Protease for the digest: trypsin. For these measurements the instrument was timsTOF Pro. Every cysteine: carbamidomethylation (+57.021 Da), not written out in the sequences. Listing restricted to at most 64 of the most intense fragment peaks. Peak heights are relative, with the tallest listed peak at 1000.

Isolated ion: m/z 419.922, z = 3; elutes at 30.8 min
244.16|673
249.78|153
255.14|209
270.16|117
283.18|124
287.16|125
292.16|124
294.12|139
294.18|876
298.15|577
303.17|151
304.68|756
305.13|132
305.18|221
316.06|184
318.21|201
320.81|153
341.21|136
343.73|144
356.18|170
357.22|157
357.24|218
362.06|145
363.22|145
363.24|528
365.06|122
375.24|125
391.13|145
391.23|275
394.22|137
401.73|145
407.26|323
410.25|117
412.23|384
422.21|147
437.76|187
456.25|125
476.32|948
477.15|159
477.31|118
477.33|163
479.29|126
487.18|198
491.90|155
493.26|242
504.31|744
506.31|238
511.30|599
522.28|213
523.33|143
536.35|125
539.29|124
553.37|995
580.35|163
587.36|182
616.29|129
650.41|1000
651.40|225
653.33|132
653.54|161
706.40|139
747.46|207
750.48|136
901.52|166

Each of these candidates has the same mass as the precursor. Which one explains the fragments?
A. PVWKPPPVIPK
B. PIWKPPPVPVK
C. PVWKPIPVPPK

Best fit: A
b and y ions that find a matching peak: 8 for A, 0 for B and 5 for C.

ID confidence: 0.95
Assigned peaks: 650.41 y6, 553.37 y5, 294.18 int. PPV, 304.68 b5^2, 504.31 int. PPPVI, 244.16 y2, 511.30 b4, 412.23 int. WKP, 391.23 int. PPPV, 357.24 y3, 747.46 y7, 901.52 b8, 401.73 b7^2, 536.35 y5-17